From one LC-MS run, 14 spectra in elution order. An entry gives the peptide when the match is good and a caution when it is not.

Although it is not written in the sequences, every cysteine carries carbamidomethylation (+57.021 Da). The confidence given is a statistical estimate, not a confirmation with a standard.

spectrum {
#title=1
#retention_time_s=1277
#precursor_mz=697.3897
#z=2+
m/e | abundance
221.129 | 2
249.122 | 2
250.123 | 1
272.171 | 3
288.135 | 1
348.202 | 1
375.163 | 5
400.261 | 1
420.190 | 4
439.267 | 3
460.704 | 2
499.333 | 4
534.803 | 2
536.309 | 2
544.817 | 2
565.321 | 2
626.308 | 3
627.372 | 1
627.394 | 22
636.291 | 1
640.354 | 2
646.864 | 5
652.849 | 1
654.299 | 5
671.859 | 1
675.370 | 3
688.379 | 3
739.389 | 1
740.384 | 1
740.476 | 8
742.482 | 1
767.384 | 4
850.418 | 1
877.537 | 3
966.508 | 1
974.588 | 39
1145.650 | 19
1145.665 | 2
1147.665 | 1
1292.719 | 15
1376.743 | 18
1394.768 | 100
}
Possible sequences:
1. TFGNPHIQVKPR	near certain, 99%
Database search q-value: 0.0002 | Taxon: Caulobacter vibrioides
Matched peaks: 221.13 (a2) | 249.12 (b2) | 272.17 (y2) | 288.14 (b3-18) | 348.20 (internal PHI) | 400.26 (y3) | 420.19 (b4) | 439.27 (y7^2) | 499.33 (y4) | 536.31 (y9-17^2) | 544.82 (y9^2) | 626.31 (a6) | 627.39 (y5) | 636.29 (b6-18) | 646.86 (y11^2) | 654.30 (b6) | 688.38 (precursor-18^2) | 739.39 (a7) | 740.48 (y6) | 767.38 (b7) | 877.54 (y7) | 974.59 (y8) | 1145.65 (y10) | 1292.72 (y11)

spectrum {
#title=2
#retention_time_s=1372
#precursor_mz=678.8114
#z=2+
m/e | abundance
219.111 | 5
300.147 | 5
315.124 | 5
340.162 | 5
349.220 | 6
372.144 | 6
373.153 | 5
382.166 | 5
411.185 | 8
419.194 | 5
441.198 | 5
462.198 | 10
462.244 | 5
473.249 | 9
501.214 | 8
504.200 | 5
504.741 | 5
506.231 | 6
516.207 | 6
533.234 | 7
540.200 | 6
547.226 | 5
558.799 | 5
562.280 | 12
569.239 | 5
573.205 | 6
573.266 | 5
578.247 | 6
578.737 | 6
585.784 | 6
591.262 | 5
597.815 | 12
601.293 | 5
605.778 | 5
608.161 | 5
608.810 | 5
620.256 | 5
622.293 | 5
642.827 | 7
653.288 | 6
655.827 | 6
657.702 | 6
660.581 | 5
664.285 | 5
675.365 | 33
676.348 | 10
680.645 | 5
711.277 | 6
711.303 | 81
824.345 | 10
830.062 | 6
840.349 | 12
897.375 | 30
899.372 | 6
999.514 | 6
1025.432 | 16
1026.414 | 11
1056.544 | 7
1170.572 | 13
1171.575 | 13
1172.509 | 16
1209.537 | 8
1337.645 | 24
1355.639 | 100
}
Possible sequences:
1. IAFQGEPGANSHE	near certain, 99%
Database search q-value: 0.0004 | Taxon: Caulobacter vibrioides | Cleavage: one end was not made by the enzyme
Matched peaks: 340.16 (internal PGAN) | 372.14 (y3) | 462.20 (internal FQGE) | 540.20 (y5-17) | 578.25 (y11-17^2) | 711.30 (y7) | 840.35 (y8) | 897.38 (y9) | 1025.43 (y10) | 1172.51 (y11)

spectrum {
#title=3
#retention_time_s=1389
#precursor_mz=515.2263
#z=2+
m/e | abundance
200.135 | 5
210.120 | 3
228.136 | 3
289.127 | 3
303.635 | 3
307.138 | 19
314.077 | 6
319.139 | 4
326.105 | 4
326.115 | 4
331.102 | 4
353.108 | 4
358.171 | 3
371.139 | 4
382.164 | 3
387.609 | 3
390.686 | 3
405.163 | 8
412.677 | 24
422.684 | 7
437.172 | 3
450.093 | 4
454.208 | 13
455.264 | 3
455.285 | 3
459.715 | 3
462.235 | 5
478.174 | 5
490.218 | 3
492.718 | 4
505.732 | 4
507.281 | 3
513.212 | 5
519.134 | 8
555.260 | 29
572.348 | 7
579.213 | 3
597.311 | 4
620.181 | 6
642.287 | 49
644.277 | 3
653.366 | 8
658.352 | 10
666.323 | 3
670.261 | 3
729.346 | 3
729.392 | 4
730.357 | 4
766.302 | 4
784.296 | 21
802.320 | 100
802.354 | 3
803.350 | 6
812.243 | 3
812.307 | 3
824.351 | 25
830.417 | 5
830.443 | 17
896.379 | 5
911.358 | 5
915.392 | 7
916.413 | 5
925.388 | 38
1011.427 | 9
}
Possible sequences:
1. NLCSTFCK	near certain, 99%
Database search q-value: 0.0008 | Taxon: Bos taurus | Cleavage: one end was not made by the enzyme
Matched peaks: 200.14 (a2) | 210.12 (b2-18) | 228.14 (b2) | 307.14 (y2) | 371.14 (b3-17) | 454.21 (y3) | 555.26 (y4) | 642.29 (y5) | 784.30 (y6-18) | 802.32 (y6) | 915.39 (y7)

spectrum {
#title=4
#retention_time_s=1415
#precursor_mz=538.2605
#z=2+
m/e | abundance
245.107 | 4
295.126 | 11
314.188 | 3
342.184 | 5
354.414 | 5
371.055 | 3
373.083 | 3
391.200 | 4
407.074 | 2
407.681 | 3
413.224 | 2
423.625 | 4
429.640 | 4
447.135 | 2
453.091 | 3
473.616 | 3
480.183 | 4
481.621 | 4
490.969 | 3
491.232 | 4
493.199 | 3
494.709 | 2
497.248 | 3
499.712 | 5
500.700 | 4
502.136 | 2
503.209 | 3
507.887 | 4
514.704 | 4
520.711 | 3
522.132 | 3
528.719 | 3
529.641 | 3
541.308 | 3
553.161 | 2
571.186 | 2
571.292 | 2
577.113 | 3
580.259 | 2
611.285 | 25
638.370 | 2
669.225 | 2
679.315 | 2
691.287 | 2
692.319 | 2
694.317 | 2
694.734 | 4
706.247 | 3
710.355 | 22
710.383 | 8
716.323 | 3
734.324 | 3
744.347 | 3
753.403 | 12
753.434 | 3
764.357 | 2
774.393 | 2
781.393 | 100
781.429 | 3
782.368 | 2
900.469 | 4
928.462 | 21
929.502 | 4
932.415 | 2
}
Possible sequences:
1. NARPGDVAFE	near certain, 99%
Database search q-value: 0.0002 | Taxon: Caulobacter vibrioides | Cleavage: one end was not made by the enzyme
Matched peaks: 295.13 (y2) | 314.19 (a3) | 342.18 (b3) | 391.20 (b8^2) | 580.26 (y5) | 611.29 (b6) | 710.36 (b7) | 716.32 (y7-18) | 734.32 (y7) | 764.36 (b8-17) | 781.39 (b8) | 900.47 (a9) | 928.46 (b9)

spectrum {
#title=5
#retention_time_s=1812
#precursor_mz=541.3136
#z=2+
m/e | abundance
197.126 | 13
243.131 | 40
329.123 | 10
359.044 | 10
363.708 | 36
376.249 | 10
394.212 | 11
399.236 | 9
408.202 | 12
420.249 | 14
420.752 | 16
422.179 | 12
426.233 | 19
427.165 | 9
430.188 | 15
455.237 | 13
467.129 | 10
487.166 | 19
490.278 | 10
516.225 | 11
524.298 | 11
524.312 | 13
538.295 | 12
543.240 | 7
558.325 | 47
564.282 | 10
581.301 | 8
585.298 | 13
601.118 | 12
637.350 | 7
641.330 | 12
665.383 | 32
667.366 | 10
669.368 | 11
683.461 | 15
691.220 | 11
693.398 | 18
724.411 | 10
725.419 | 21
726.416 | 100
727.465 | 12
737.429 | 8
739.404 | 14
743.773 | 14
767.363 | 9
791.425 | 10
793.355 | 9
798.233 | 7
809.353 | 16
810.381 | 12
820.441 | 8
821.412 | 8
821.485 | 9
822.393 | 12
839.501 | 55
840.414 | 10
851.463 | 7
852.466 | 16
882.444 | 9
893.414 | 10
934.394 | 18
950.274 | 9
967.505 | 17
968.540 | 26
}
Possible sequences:
1. IELPAPNVTK	toss-up, 60%
Matched peaks: 243.13 (b2) | 363.71 (y7^2) | 420.25 (y8^2) | 524.31 (b5) | 558.33 (y5) | 726.42 (y7) | 821.49 (y8-18) | 839.50 (y8) | 968.54 (y9)

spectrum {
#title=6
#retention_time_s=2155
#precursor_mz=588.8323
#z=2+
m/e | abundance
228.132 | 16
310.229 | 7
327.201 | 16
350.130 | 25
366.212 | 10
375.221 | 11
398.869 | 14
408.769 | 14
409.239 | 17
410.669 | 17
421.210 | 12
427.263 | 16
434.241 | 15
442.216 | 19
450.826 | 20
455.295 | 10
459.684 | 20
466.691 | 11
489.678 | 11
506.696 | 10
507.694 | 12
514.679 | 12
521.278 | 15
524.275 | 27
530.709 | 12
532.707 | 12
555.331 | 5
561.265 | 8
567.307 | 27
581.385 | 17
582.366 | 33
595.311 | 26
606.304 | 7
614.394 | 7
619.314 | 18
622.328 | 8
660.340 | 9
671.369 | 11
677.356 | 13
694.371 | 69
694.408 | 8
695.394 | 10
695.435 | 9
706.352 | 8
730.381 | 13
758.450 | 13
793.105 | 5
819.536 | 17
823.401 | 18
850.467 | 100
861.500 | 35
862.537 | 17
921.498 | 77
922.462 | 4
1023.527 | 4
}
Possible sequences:
1. GVVAGVVADYVK	near certain, 99%
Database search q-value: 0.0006 | Taxon: Caulobacter vibrioides | Cleavage: one end was not made by the enzyme
Matched peaks: 228.13 (internal VAG) | 327.20 (b4) | 366.21 (b5-18) | 409.24 (y3) | 524.28 (y4) | 582.37 (b7) | 595.31 (y5) | 677.36 (y6-17) | 694.37 (y6) | 850.47 (y8) | 921.50 (y9)

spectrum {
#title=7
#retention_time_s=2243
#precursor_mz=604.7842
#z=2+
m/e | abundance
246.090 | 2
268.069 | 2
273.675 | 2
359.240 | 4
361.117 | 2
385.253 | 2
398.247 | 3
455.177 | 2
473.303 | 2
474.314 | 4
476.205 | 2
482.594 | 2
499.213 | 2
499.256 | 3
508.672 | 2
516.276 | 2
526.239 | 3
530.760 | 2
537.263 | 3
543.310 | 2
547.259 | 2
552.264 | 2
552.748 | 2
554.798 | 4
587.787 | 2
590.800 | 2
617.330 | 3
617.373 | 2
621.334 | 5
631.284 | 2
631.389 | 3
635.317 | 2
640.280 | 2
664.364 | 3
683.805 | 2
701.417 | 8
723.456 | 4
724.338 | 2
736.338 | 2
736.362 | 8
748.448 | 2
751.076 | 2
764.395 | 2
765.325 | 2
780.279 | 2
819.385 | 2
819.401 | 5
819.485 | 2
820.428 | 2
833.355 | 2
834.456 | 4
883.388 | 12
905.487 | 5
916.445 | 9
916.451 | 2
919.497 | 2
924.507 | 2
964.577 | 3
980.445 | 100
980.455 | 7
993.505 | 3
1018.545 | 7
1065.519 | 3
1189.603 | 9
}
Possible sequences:
1. DLPM[+15.9949]DFDALR	very likely, 85%
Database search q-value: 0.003 | Taxon: Caulobacter vibrioides | Cleavage: one end was not made by the enzyme
Matched peaks: 359.24 (y3) | 621.33 (y5) | 736.36 (y6) | 819.40 (y7-64) | 916.45 (y8-64) | 980.46 (y8)

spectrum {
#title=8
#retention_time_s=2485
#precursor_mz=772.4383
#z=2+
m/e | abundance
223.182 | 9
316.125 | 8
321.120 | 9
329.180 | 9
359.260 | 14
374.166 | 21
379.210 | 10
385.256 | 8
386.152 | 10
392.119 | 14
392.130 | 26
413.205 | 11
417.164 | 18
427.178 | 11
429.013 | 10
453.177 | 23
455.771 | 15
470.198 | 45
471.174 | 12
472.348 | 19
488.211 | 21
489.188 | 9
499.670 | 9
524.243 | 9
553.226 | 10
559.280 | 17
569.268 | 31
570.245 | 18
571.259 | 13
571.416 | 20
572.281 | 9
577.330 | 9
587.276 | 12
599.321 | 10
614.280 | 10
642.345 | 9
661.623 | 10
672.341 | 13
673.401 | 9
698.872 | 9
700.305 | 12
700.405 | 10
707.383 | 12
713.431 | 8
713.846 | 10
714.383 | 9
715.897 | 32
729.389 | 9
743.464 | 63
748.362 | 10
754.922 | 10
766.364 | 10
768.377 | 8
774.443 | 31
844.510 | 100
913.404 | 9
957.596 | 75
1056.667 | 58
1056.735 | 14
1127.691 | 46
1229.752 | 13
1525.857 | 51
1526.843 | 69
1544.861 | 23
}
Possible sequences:
1. SNNTAVLTGDVILVK	near certain, 99%
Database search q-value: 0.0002 | Taxon: Caulobacter vibrioides | Cleavage: one end was not made by the enzyme
Matched peaks: 316.13 (b3) | 359.26 (y3) | 470.20 (b5-18) | 472.35 (y4) | 488.21 (b5) | 559.28 (a6) | 569.27 (b6-18) | 570.25 (b6-17) | 571.42 (y5) | 587.28 (b6) | 743.46 (y7) | 844.51 (y8) | 957.60 (y9) | 1056.67 (y10) | 1127.69 (y11)

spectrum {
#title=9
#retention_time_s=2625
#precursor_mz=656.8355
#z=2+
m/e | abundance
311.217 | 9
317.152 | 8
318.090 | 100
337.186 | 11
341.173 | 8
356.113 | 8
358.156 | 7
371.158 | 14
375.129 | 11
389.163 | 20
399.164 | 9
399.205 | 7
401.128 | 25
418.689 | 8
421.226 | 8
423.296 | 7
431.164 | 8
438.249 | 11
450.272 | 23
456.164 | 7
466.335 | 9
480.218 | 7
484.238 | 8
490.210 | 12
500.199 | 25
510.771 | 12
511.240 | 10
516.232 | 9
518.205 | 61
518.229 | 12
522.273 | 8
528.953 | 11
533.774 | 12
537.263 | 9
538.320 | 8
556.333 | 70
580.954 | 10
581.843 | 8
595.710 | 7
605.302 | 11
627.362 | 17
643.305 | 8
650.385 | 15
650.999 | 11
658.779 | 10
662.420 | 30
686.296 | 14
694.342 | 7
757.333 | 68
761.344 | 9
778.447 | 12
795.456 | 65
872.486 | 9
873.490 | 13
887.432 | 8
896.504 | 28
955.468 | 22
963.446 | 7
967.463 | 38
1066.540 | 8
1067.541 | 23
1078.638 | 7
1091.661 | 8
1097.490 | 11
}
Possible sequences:
1. SDDVTPAAPLVLD	near certain, 99%
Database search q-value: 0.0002 | Taxon: Caulobacter vibrioides | Cleavage: one end was not made by the enzyme
Matched peaks: 318.09 (b3) | 337.19 (internal PAAP) | 423.30 (internal PLVL) | 450.27 (internal PAAPL) | 490.21 (a5) | 500.20 (b5-18) | 518.21 (b5) | 538.32 (y5-18) | 556.33 (y5) | 627.36 (y6) | 686.30 (b7) | 757.33 (b8) | 795.46 (y8) | 896.50 (y9) | 967.46 (b10) | 1066.54 (b11)

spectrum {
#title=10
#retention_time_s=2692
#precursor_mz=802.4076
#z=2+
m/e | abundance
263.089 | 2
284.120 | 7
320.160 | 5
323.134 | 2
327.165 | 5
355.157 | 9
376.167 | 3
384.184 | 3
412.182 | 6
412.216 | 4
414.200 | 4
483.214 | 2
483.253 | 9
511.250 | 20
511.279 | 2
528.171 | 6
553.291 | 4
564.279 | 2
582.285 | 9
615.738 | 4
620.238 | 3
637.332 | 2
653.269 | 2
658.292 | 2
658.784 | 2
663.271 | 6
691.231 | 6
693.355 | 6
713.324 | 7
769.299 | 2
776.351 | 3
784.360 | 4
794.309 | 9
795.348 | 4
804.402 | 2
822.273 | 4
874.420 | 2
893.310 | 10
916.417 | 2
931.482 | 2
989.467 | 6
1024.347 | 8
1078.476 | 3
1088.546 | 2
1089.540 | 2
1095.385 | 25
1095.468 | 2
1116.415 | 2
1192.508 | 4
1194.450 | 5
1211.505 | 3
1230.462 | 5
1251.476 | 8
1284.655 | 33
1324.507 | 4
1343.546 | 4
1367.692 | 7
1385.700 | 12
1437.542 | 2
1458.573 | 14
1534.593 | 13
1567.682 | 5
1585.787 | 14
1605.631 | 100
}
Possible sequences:
1. AFTPVVNVIGDHATY	very likely, 85%
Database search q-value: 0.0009 | Taxon: Caulobacter vibrioides | Cleavage: one end was not made by the enzyme
Matched peaks: 320.16 (b3) | 663.27 (y6) | 693.36 (y13^2) | 776.35 (y7) | 989.47 (y9) | 1284.66 (y12) | 1367.69 (y13-18) | 1385.70 (y13)

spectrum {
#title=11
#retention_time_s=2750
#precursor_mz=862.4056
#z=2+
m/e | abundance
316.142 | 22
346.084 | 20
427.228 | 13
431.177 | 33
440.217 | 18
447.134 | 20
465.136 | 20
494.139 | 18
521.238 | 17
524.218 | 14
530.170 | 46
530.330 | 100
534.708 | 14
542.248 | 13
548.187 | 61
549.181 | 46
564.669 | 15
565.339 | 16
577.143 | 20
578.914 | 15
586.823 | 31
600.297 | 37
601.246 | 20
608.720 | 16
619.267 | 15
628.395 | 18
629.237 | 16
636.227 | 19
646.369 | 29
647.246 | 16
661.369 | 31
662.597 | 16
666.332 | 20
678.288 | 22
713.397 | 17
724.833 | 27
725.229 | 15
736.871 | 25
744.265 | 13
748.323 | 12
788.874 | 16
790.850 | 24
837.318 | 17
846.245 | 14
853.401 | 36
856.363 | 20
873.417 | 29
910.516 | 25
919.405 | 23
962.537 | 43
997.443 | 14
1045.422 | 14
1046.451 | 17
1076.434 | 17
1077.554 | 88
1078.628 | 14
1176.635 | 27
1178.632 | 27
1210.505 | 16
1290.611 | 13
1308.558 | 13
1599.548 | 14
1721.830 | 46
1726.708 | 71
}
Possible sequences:
1. TDDDTVDTSLMLLRE	near certain, 99%
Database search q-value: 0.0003 | Taxon: Caulobacter vibrioides | Cleavage: one end was not made by the enzyme
Matched peaks: 431.18 (internal DDTV) | 447.13 (b4) | 530.17 (b5-18) | 530.33 (y4) | 548.19 (b5) | 629.24 (b6-18) | 647.25 (b6) | 661.37 (y5) | 744.27 (b7-18) | 788.87 (b14^2) | 853.40 (precursor-18^2) | 962.54 (y8) | 1045.42 (b10-18) | 1077.55 (y9) | 1176.64 (y10)

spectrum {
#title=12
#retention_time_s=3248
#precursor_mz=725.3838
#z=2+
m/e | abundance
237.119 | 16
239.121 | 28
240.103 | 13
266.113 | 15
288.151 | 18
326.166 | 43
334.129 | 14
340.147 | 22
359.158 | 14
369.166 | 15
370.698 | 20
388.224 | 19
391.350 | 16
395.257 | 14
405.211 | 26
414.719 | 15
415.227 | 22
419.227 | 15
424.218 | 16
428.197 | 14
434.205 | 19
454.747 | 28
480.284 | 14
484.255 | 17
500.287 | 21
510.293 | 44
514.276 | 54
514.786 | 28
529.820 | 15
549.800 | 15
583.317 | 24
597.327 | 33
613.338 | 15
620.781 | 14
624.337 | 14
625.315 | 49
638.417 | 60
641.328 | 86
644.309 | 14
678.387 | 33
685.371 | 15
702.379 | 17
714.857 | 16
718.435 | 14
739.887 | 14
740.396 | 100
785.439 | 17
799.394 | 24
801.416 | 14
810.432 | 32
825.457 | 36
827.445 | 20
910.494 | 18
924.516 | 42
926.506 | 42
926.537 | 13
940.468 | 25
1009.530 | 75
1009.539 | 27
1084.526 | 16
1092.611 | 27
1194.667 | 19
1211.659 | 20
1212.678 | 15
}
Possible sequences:
1. LAPLDPAFVSVTYG	likely, 80%
Matched peaks: 340.15 (y3) | 510.29 (b5) | 625.32 (y6) | 678.39 (b7) | 825.46 (b8) | 924.52 (b9) | 940.47 (y9) | 1092.61 (b11-18) | 1211.66 (b12)

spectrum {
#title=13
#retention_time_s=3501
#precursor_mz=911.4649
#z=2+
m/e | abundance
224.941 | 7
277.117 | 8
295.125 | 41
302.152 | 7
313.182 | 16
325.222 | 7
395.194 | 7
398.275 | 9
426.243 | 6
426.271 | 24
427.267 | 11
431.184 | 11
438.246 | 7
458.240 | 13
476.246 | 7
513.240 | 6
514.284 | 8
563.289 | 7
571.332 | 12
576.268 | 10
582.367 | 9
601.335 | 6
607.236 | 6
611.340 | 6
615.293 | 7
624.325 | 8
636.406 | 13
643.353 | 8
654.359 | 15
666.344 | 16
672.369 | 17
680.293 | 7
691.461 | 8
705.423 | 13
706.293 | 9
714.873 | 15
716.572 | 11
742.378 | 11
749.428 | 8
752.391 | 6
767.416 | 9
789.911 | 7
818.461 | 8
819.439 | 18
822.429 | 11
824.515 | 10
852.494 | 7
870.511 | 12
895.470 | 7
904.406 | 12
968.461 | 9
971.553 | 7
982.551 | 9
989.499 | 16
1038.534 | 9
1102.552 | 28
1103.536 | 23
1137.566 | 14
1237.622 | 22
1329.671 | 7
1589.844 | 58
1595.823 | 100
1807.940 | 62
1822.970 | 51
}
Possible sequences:
1. IAAGLPLSFTQDDVVFE	very likely, 90%
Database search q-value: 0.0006 | Taxon: Caulobacter vibrioides | Cleavage: one end was not made by the enzyme
Matched peaks: 277.12 (y2-18) | 295.13 (y2) | 313.18 (b4) | 398.28 (a5) | 426.27 (b5) | 636.41 (b7) | 705.42 (b8-18) | 852.49 (b9-18) | 870.51 (b9) | 971.55 (b10) | 1329.67 (b13)

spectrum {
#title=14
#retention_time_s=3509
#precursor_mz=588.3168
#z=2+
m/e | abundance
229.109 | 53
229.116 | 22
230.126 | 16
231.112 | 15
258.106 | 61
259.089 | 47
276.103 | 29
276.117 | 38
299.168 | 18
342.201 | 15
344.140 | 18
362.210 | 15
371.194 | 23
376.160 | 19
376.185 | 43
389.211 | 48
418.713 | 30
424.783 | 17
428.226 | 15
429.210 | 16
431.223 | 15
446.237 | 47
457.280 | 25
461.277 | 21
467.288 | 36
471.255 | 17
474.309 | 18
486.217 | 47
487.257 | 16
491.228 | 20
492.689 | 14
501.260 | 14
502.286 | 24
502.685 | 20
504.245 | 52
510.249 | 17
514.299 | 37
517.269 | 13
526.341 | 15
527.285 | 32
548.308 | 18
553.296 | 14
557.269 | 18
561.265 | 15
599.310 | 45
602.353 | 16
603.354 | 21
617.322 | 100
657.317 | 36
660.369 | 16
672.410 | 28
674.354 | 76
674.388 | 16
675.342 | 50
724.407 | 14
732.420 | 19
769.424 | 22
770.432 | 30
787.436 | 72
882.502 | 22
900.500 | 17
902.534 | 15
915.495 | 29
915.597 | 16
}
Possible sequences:
1. GLQFLDLIQE	near certain, 99%
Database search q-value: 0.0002 | Taxon: Caulobacter vibrioides | Cleavage: one end was not made by the enzyme
Matched peaks: 258.11 (y2-18) | 259.09 (y2-17) | 276.12 (y2) | 299.17 (b3) | 342.20 (internal LDL) | 371.19 (y3-18) | 376.19 (internal FLD) | 389.21 (y3) | 428.23 (b4-18) | 429.21 (b4-17) | 446.24 (b4) | 502.29 (y4) | 504.25 (internal QFLD) | 599.31 (y5-18) | 617.32 (y5) | 657.32 (b6-17) | 674.35 (b6) | 769.42 (b7-18) | 787.44 (b7) | 882.50 (b8-18)

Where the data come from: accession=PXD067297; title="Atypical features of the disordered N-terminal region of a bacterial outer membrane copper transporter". Sample from Caulobacter vibrioides NA1000. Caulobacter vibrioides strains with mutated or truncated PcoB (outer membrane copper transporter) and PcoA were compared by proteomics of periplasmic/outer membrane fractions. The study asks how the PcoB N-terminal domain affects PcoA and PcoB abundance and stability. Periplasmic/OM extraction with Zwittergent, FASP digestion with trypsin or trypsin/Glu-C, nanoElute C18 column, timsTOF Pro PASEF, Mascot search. The peptides come from proteins digested with trypsin. Acquisition instrument: timsTOF Pro.